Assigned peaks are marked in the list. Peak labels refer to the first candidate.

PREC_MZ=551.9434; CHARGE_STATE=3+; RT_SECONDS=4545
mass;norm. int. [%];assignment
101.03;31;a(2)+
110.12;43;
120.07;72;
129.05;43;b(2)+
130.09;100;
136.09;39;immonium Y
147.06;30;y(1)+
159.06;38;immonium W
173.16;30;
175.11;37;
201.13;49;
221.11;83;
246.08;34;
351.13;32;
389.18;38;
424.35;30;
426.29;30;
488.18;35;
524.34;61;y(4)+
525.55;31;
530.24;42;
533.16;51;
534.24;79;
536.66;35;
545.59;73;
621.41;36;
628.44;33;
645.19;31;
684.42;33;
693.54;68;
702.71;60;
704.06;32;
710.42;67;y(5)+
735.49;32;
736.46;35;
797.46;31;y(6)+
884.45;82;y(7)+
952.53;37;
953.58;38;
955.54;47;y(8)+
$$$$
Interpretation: GAAEASVLASSWDYVK
Conf.: almost certain, 99%
Close rivals: none close
Modifications: none
Formula: C74H112N18O25
Monoisotopic mass: 1652.8046 Da
Error: +2.3 ppm
Matched intensity: 26%
Bonds covered: 7 of 15
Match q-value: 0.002
Protein match: Mitochondrial pyruvate carrier (TGME49_235880, A0A125YT77)
Residues: 51-66
Residues the ladder does not order: G1-A2, A3-L8, D13-V15

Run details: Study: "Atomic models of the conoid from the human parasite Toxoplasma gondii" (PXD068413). The sample was sourced from Toxoplasma gondii. The digestion used trypsin. Instrument for these spectra: Orbitrap Eclipse. MS2 resolution: low (0.5 m/z tolerance).